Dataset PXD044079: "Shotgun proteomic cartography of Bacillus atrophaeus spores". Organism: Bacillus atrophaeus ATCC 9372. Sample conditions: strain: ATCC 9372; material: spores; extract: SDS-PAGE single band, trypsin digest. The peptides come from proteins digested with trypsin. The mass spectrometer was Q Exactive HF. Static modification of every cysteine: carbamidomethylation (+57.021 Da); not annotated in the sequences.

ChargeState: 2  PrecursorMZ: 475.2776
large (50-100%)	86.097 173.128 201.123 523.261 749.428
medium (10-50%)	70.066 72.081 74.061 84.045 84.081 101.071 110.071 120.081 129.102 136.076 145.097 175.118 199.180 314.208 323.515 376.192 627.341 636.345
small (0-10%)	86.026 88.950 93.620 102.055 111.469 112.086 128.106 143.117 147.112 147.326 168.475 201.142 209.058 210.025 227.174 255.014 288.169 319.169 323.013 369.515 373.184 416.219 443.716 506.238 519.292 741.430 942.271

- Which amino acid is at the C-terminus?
  R = arginine.

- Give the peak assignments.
  175.118 is y1; 319.169 is y3; 376.192 is y4; 523.261 is y5; 636.345 is y6; 749.428 is y7; 201.123 is b2; 314.208 is b3; 506.238 is y5-NH3; 74.061 is a1; 173.128 is a2; 199.180 is int. LI-CO; 227.174 is int. LI; 72.081 is immonium V; 86.097 is immonium L/I; 112.086 is immonium R-NH3; 120.081 is immonium F

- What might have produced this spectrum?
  {"TVLIFGGSR": "very high, 99%"}

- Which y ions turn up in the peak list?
  y1, y3, y4, y5, y6 and y7.

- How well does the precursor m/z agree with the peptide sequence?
  The theoretical value, m/z 475.2769, yields a relative error of +1.5 ppm.

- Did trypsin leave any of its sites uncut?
  No missed sites.